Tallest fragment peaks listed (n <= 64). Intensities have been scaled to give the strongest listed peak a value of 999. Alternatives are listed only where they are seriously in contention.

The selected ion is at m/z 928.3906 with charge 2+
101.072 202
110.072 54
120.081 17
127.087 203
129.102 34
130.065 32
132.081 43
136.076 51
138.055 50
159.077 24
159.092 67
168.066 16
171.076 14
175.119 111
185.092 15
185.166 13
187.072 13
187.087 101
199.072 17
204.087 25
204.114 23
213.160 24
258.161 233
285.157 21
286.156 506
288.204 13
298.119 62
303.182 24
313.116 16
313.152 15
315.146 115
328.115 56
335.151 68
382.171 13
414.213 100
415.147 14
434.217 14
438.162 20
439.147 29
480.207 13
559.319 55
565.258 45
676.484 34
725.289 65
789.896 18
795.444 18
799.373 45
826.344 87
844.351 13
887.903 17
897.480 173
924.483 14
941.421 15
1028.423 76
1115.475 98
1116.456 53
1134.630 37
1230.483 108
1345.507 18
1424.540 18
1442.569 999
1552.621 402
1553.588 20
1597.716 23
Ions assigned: Q immonium at 101.072; W immonium at 159.092; y1 at 175.119; a2 at 258.161; b2 at 286.156; int. WQ at 315.146; int. PDD at 328.115; y2 at 335.151; b3 at 414.213; int. PDDS at 415.147; y3 at 434.217; y4 at 565.258; y5 at 725.289; y6 at 826.344; y8 at 1028.423; y9 at 1115.475; y10 at 1230.483; y11 at 1345.507; y12-H2O at 1424.540; y12 at 1442.569; y13-H2O at 1552.621; y13-NH3 at 1553.588
Putative peptide: VWQPDDSTTTC(+57.02)MVC(+57.02)R, 0.99
PTMs: carbamidomethylation on C11 and carbamidomethylation on C14
Formula: C75H118N22O27S3
Theoretical neutral mass: 1854.7699 Da
Share of listed intensity explained: 69%
Bonds covered: 12 of 14
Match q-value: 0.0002
Protein match: FYVE-type domain-containing protein (Tb09.211.1950, Q38DV9)
Residues: 251-265
Taxon: Trypanosoma brucei
Precursor neutral mass: 1854.767 Da
Order taken from the database: V1-W2

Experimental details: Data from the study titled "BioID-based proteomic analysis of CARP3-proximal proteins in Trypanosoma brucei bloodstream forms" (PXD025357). The specimen is from Trypanosoma brucei. The sample: material: cells; time: bloodstream form. Peptides were generated by digestion with trypsin. Analysis was carried out on Q Exactive. Fragment m/z values are singly charged equivalents where a charge could be assigned, and as recorded otherwise.